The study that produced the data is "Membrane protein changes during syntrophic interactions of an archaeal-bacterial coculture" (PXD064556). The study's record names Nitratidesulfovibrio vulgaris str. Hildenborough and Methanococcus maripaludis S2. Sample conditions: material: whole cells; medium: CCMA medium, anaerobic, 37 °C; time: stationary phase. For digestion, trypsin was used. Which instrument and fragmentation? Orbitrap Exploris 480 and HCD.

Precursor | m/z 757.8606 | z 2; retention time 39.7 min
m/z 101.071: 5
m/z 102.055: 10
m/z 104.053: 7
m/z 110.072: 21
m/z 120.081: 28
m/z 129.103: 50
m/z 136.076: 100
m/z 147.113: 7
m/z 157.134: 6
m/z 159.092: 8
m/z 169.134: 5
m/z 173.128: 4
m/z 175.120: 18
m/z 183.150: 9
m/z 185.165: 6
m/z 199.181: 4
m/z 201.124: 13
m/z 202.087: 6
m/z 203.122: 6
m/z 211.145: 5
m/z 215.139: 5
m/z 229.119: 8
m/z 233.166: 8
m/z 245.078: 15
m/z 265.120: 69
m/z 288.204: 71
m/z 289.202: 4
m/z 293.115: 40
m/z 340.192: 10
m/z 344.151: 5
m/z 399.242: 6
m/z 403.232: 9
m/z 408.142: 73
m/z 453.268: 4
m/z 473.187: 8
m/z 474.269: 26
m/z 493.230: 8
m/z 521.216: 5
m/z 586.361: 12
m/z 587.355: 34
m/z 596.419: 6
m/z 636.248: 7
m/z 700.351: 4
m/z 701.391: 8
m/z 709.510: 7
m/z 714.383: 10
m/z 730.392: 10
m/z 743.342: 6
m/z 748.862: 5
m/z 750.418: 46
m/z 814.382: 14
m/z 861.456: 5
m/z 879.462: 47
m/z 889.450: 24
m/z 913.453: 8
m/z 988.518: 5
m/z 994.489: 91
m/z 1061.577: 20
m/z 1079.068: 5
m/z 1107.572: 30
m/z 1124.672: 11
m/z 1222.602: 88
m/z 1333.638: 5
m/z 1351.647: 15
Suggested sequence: YEDLDEYIADLR, 99%
Modifications: none
Chemical formula: C67H99N15O25
Theoretical neutral mass: 1513.6937 Da
Error: +8.6 ppm
Bonds covered: 11 of 11
Taxon: Nitratidesulfovibrio vulgaris
Residues whose order the peaks leave open: none
Peak annotations: imm(E) (102.055) | imm(Y) (136.076) | y(1) (175.120) | internal DL-CO (201.124) | internal DL (229.119) | internal ED (245.078) | a(2) (265.120) | y(2) (288.204) | b(2) (293.115) | y(3) (403.232) | b(3) (408.142) | internal EDLD (473.187) | y(4) (474.269) | y(5) (587.355) | b(5) (636.248) | y(6) (750.418) | y(7)-H2O (861.456) | y(7) (879.462) | y(8) (994.489) | y(9) (1107.572) | y(10) (1222.602) | y(11)-H2O (1333.638) | y(11) (1351.647)
Likely interfering peptide: KAAVILISDGEANVGMDPVTAAK (3+), giving y(1) (147.113) | y(6) (586.361) | b(6) (596.419) | y(7) (701.391) | y(9) (889.450) | y(10) (988.518)